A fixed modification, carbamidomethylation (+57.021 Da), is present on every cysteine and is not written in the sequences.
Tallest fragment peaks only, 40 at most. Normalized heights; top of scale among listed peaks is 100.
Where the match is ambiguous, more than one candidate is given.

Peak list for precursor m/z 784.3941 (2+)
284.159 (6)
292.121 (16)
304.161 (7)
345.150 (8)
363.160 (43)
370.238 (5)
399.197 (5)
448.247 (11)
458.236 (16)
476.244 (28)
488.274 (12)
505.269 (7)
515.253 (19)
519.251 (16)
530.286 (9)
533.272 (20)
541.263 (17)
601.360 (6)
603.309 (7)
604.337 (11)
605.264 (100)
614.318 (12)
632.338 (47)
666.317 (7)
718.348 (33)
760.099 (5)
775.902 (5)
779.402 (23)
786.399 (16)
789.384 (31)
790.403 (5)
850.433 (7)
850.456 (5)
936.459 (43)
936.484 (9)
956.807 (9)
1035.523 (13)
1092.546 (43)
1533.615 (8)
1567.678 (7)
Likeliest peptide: SFGAIGVFAIPEM(ox)GR (99%)
Share of listed intensity explained: 74%
Neutral mass: 1566.774 Da
Fragment annotation: 605.264 (y5+), 632.338 (b7+), 936.459 (y8+), 1092.546 (y10+), 363.160 (b4+), 718.348 (y6+), 789.384 (y7+), 476.244 (b5+), 779.402 (b8+), 533.272 (b6+), 515.253 (b6-H2O+), 458.236 (b5-H2O+), 1035.523 (y9+), 614.318 (b7-H2O+), 604.337 (a7+), 345.150 (b4-H2O+), 603.309 (y11++), 304.161 (internal-GVF), 850.456 (b9+), 775.902 (precursor-NH3++)

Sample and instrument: Cleavage enzyme: trypsin.